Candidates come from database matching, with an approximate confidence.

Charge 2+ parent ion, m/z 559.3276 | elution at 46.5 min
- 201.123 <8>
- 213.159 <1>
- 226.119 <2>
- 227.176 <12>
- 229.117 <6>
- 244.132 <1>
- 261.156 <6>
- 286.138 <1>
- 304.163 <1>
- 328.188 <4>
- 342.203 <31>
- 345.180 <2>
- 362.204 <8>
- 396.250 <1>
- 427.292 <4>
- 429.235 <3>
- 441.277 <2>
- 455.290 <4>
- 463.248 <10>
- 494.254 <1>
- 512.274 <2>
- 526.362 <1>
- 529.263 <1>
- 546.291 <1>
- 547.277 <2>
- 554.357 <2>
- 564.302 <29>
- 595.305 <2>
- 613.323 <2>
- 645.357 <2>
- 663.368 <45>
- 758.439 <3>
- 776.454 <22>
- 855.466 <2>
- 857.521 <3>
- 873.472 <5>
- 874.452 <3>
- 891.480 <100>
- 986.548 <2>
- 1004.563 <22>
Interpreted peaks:
261.156	y2
362.204	y3
463.248	y4
564.302	y5
663.368	y6
776.454	y7
891.480	y8
1004.563	y9
227.176	b2
342.203	b3
455.290	b4
554.357	b5
244.132	y2-NH3
345.180	y3-NH3
546.291	y5-H2O
547.277	y5-NH3
645.357	y6-H2O
758.439	y7-H2O
873.472	y8-H2O
874.452	y8-NH3
986.548	y9-H2O
427.292	a4
526.362	a5
201.123	int VT
213.159	int IV
229.117	int LD
328.188	int DIV
429.235	int DIVT
Suggested sequence: LLDIVTTTNK
Certainty: secure
Mods: none; Formula: C49H88N12O17; Calculated monoisotopic mass: 1116.6390 Da; Share of listed intensity explained: 94%; Bonds covered: 8 of 9; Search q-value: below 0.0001; Measured neutral mass: 1116.641 Da; Order taken from the database: N9-K10

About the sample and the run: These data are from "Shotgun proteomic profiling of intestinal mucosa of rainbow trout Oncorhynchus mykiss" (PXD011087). The specimen is from Oncorhynchus mykiss. Experimental condition: material: posterior intestinal mucosa; treatment: Yersinia ruckeri biotype 2 (A7959-11) bath exposure; time: 3 days post exposure; extract: FASP tryptic digest. Enzymatic digestion was performed using trypsin. Instrument = TripleTOF 5600.